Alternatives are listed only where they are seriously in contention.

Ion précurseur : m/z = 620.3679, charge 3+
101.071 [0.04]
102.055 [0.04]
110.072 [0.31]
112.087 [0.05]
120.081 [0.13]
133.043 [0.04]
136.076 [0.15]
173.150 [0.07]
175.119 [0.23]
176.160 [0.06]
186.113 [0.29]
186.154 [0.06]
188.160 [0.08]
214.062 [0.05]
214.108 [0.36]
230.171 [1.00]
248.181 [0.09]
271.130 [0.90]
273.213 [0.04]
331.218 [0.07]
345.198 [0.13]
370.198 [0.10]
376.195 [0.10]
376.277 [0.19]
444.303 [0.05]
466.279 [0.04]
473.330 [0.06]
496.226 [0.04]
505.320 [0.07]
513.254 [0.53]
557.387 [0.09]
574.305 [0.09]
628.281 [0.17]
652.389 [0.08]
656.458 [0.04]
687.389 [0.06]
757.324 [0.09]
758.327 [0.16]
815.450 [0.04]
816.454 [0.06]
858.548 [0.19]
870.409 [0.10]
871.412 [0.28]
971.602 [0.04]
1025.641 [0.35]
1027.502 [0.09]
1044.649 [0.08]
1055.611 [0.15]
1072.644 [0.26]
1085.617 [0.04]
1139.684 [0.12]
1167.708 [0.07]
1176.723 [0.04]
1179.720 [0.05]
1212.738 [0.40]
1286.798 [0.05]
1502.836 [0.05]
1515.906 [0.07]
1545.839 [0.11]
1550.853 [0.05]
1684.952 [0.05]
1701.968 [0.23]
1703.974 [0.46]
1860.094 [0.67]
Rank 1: (+229.16)-DTQLK(+229.16)YFEK(+229.16) (90%)
Mods: a TMT 6/10/11-plex tag on the N-terminus, a TMT 6/10/11-plex tag on K5 and a TMT 6/10/11-plex tag on K9
Formula: C78[13C]12H142N15[15N]3O23
Calculated monoisotopic mass: 1858.0809 Da
Bonds covered: 7 of 8
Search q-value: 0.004
Protein match: Deoxyribonuclease TATDN1 (TATDN1, Q6P1N9)
Protein's organism: Homo sapiens
Neutral mass: 1858.082 Da
Residues the ladder does not order: T2-Q3
Explained peaks: 101.071 is Q immonium, 102.055 is E immonium, 120.081 is F immonium, 136.076 is Y immonium, 230.171 is cleaved tag, 345.198 is b(1), 376.277 is y(1), 505.320 is y(2), 574.305 is b(3), 652.389 is y(3), 687.389 is b(4), 815.450 is y(4), 1044.649 is b(5)

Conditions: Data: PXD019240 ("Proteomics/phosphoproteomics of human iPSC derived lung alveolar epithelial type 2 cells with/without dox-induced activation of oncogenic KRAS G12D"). The sample was prepared from Homo sapiens. Experimental condition: strain: iPSC line with NKX2-1 GFP and SFTPC tdTomato reporters; material: iPSC-derived alveolar epithelial type 2 cells; genotype: doxycycline-inducible KRAS G12D in AAVS1; extract: whole proteome; tmt mix: doxycycline vs vehicle. Proteolysis was carried out with trypsin. Tandem mass spectra were obtained on Q Exactive HF-X. Fragments with a clear isotope pattern were recalculated as singly charged ions.